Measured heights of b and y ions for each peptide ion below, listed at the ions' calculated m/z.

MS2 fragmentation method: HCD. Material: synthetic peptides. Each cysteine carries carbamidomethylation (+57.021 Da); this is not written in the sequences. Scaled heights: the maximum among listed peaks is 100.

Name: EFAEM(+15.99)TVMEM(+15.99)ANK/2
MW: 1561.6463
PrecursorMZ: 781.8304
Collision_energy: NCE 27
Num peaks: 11
147.113 15 y1
261.156 22 y2
277.118 48 b2
479.228 18 y4
608.256 46 y10++
608.271 46 y5
739.311 100 y6
838.380 57 y7
939.427 49 y8
1086.463 55 y9
1286.542 24 y11

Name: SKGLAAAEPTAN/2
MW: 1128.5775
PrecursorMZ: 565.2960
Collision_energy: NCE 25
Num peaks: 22
133.061 87 y1
204.098 45 y2
216.134 8 b2
305.146 5 y3
364.701 2 b8++
386.240 10 b4
402.198 94 y4
413.227 2 b9++
457.277 18 b5
463.751 10 b10++
499.269 16 b11++
528.314 25 b6
531.241 24 y5
599.351 43 b7
602.278 12 y6
673.315 12 y7
728.394 95 b8
744.352 10 y8
825.446 4 b9
914.458 4 y10
926.494 57 b10
997.531 100 b11

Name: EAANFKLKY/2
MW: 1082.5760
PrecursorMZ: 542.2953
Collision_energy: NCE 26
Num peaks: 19
182.081 100 y1
201.087 53 b2
272.124 15 b3
310.176 63 y2
349.715 1 y5++
386.167 9 b4
406.737 19 y6++
423.260 26 y3
442.255 63 y7++
451.758 49 b8++
477.774 48 y8++
551.355 41 y4
661.330 7 b6
698.424 49 y5
774.414 39 b7
812.466 51 y6
883.504 74 y7
902.509 29 b8
954.541 6 y8

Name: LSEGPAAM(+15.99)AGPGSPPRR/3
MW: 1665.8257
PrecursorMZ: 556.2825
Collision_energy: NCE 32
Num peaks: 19
175.119 7 y1
201.123 24 b2
263.166 1 y4++
330.166 1 b3
383.720 2 y7++
387.187 3 b4
412.230 9 y8++
447.749 15 y9++
521.267 23 y10++
556.785 31 y11++
592.304 15 y12++
640.830 57 y13++
669.341 100 y14++
733.862 75 y15++
766.432 2 y7
777.378 95 y16++
823.453 2 y8
894.490 1 y9
998.461 1 b11

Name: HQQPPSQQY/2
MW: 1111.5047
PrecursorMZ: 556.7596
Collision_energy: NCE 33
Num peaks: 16
182.081 29 y1
246.122 11 b4++
266.125 31 b2
294.648 9 b5++
310.140 15 y2
338.164 9 b6++
394.183 100 b3
402.193 5 b7++
466.223 6 b8++
491.236 20 b4
588.289 4 b5
622.283 5 y5
675.321 26 b6
719.336 37 y6
803.379 40 b7
931.438 12 b8

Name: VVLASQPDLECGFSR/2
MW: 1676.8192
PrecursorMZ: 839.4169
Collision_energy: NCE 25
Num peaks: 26
175.119 1 y1
199.144 17 b2
262.151 2 y2
312.228 18 b3
383.265 10 b4
409.219 1 y3
466.241 2 y4
470.297 4 b5
540.743 5 y9++
598.356 10 b6
604.772 1 y10++
626.271 5 y5
648.288 2 y11++
683.806 2 y12++
740.348 10 y13++
755.314 5 y6
789.883 1 y14++
868.398 6 y7
923.520 1 b9
983.425 3 y8
1052.562 1 b10
1080.478 100 y9
1208.536 9 y10
1295.568 24 y11
1366.606 12 y12
1479.690 5 y13

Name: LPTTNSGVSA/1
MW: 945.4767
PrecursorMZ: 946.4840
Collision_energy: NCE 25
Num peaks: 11
211.144 5 b2
413.239 8 b4
527.282 26 b5
534.252 10 y6
614.314 23 b6
635.299 8 y7
671.336 14 b7
736.347 6 y8
770.404 100 b8
833.400 25 y9
857.436 34 b9

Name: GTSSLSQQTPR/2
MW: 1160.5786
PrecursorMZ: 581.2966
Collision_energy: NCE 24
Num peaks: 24
159.076 9 b2
175.119 2 y1
246.108 1 b3
272.172 34 y2
315.172 1 y5++
333.140 5 b4
358.688 1 y6++
373.219 21 y3
415.230 5 y7++
446.225 10 b5
458.746 5 y8++
501.278 19 y4
502.262 19 y9++
533.257 4 b6
552.786 1 y10++
629.337 24 y5
661.315 3 b7
716.369 100 y6
789.374 4 b8
829.453 22 y7
890.421 6 b9
916.485 15 y8
987.474 1 b10
1003.517 13 y9

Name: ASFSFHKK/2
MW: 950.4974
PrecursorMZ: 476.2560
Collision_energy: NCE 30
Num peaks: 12
147.113 61 y1
159.076 37 b2
275.208 21 y2
397.221 75 y6++
412.267 22 y3
440.737 76 y7++
559.335 28 y4
646.367 100 y5
677.304 4 b6
793.436 72 y6
805.399 15 b7
880.468 21 y7

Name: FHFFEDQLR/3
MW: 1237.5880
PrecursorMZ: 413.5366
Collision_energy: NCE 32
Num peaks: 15
144.605 1 y2++
175.119 42 y1
266.148 1 y4++
285.135 100 b2
288.203 43 y2
354.661 1 b5++
404.203 5 y6++
416.262 37 y3
432.203 97 b3
531.289 34 y4
579.271 11 b4
660.331 4 y5
708.314 3 b5
807.400 1 y6
823.341 1 b6

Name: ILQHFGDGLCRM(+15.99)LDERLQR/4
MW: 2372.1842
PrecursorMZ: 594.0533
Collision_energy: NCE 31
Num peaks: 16
175.119 6 y1
227.175 10 b2
286.685 5 y4++
351.206 100 y5++
355.234 1 b3
492.293 2 b4
521.601 13 y12+++
578.951 7 y14+++
627.973 23 y15+++
673.660 34 y16+++
701.405 2 y5
716.346 18 y17+++
754.041 6 y18+++
781.898 5 y12++
811.410 5 b7
836.900 10 b14++

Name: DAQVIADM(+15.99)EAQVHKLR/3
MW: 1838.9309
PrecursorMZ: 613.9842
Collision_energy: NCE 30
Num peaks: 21
175.119 7 y1
187.071 20 b2
288.203 5 y2
315.130 47 b3
414.198 23 b4
416.298 8 y3
426.264 2 y7++
490.785 1 y8++
553.357 11 y4
564.303 17 y9++
621.817 22 y10++
652.425 6 y5
657.335 82 y11++
713.346 1 b7
713.877 100 y12++
763.411 54 y13++
827.441 7 y14++
851.521 8 y7
980.564 4 y8
1242.626 1 y10
1313.663 1 y11

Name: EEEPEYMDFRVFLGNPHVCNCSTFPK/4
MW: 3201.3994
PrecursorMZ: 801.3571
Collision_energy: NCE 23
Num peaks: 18
147.113 5 y1
244.166 13 y2
259.092 22 b2
388.135 12 b3
673.803 8 y11++
678.333 4 y17+++
727.356 40 y18+++
759.335 10 y13++
765.698 23 y19+++
809.378 38 y20+++
815.877 6 y14++
853.387 7 y7
863.733 37 y21+++
889.411 7 y15++
906.747 13 y22+++
939.098 100 y23+++
982.112 20 y24+++
1112.486 3 y9

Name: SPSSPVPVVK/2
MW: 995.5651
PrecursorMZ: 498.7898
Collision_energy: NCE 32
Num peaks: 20
147.113 20 y1
185.092 67 b2
246.181 17 y2
272.124 19 b3
319.715 25 y6++
345.250 2 y3
359.156 10 b4
363.231 3 y7++
406.747 1 y8++
442.302 100 y4
455.274 46 y9++
456.209 1 b5
541.371 7 y5
555.277 7 b6
638.424 84 y6
652.330 1 b7
725.456 41 y7
751.398 4 b8
812.488 74 y8
909.540 2 y9